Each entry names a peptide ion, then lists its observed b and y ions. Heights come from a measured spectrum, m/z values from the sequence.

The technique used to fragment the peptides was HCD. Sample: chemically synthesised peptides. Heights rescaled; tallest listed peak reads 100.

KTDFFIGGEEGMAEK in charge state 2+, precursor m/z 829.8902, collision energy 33
147.1128 23 "y1"; 230.1499 7 "b2"; 276.1554 13 "y2"; 345.1768 16 "b3";
347.1925 22 "y3"; 478.2330 10 "y4"; 492.2453 11 "b4"; 535.2545 35 "y5";
639.3137 17 "b5"; 664.2971 17 "y6"; 752.3978 22 "b6"; 793.3397 7 "y7";
809.4192 6 "b7"; 850.3611 21 "y8"; 866.4407 3 "b8"; 907.3826 100 "y9";
995.4833 6 "b9"; 1020.4666 46 "y10"; 1124.5259 5 "b10"; 1167.5350 35 "y11";
1181.5474 16 "b11"; 1312.5878 12 "b12"; 1314.6035 17 "y12"; 1383.6249 7 "b13";
1429.6304 19 "y13"; 1512.6675 8 "b14"; 1530.6781 20 "y14"

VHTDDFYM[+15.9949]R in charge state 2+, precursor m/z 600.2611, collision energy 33
175.1190 21 "y1"; 237.1346 100 "b2"; 338.1823 13 "b3"; 550.7269 35 "y8^2";
632.2861 8 "y4"; 715.3046 3 "b6"; 747.3130 8 "y5"; 862.3400 13 "y6";
963.3876 54 "y7"; 1100.4465 3 "y8"

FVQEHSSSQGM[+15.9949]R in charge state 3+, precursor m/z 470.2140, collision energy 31
175.1190 48 "y1"; 247.1441 37 "b2"; 321.1557 5 "b5^2"; 364.6718 16 "b6^2";
375.2027 7 "b3"; 379.1758 37 "y3"; 453.1983 65 "y8^2"; 507.2344 8 "y4";
581.7489 91 "y10^2"; 594.2664 24 "y5"; 631.2831 100 "y11^2"; 681.2985 7 "y6";
768.3305 81 "y7"; 905.3894 41 "y8"; 1034.4320 11 "y9"

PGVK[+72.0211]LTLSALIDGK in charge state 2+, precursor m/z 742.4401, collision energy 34
147.1128 66 "y1"; 155.0815 69 "b2"; 204.1343 71 "y2"; 254.1499 41 "b3";
319.1612 82 "y3"; 432.2453 32 "y4"; 454.2660 100 "b4"; 545.3293 26 "y5";
567.3501 36 "b5"; 616.3665 16 "y6"; 668.3978 20 "b6"; 703.3985 35 "y7";
781.4818 15 "b7"; 816.4825 17 "y8"; 868.5139 6 "b8"; 917.5302 78 "y9";
939.5510 19 "b9"; 1030.6143 57 "y10"; 1052.6350 9 "b10"; 1230.7303 34 "y11";
1329.7988 8 "y12"; 1386.8203 18 "y13"

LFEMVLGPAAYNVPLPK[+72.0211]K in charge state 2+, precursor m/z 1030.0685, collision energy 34
147.1128 7 "y1"; 261.1598 34 "b2"; 347.2289 9 "y2"; 390.2024 51 "b3";
444.2816 100 "y3"; 521.2429 19 "b4"; 557.3657 3 "y4"; 620.3112 9 "b5";
654.4185 70 "y5"; 753.4869 10 "y6"; 790.4167 2 "b7"; 867.5298 7 "y7";
1030.5931 16 "y8"; 1101.6302 5 "y9"; 1269.7201 28 "y11"; 1326.7416 38 "y12";
1439.8257 19 "y13"; 1538.8940 4 "y14"

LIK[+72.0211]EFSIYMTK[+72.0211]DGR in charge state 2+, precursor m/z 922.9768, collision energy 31
175.1190 44 "y1"; 227.1754 14 "b2"; 232.1404 46 "y2"; 347.1674 23 "y3";
427.2915 78 "b3"; 528.2631 7 "y8^2"; 556.3341 40 "b4"; 648.3311 55 "y5";
779.3716 41 "y6"; 790.4345 11 "b6"; 809.8927 7 "y12^2"; 942.4349 87 "y7";
1055.5190 100 "y8"; 1142.5510 56 "y9"; 1289.6195 75 "y10"; 1418.6620 92 "y11";
1618.7781 5 "y12"